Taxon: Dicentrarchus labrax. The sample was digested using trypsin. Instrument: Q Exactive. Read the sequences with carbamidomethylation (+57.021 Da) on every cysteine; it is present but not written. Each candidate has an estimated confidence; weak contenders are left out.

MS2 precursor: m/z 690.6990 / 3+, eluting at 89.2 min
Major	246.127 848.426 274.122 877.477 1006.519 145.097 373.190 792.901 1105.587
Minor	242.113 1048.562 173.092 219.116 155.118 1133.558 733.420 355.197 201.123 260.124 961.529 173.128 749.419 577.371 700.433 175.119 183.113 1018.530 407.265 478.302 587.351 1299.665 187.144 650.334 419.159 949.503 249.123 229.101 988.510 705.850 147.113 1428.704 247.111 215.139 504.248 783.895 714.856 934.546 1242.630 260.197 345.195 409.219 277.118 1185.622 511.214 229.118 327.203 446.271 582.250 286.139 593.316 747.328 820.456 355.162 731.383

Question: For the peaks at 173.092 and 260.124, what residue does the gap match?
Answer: The residue matching the gap of 87.032 is serine (S), residue mass 87.032.

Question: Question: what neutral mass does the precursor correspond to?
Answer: With 1.00728 as the proton mass, (m/z − 1.00728) × 3 = 2069.075 Da.

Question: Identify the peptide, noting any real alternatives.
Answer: TASLIGVEGGHSLDSSLGTLR (prob. 99%)

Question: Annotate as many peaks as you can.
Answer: 145.10: a2; 173.09: b2; 175.12: y1; 242.11: b3-H2O; 260.12: b3; 286.14: int GVE; 355.20: b4-H2O; 446.27: y4; 593.32: y11++; 650.33: y13++; 705.85: y14-H2O++; 714.86: y14++; 733.42: y7; 783.90: y16-H2O++; 792.90: y16++; 949.50: y19++; 961.53: y9; 1048.56: y10; 1185.62: y11; 1299.67: y13; 1428.70: y14
Probable co-eluting peptide: M[Oxidation]VDGLPINDFSR, charge 2, m/z 690.34; its peaks: 247.11: b2; 409.22: y3; 419.16: b4; 848.43: y7; 1018.53: y9; 1133.56: y10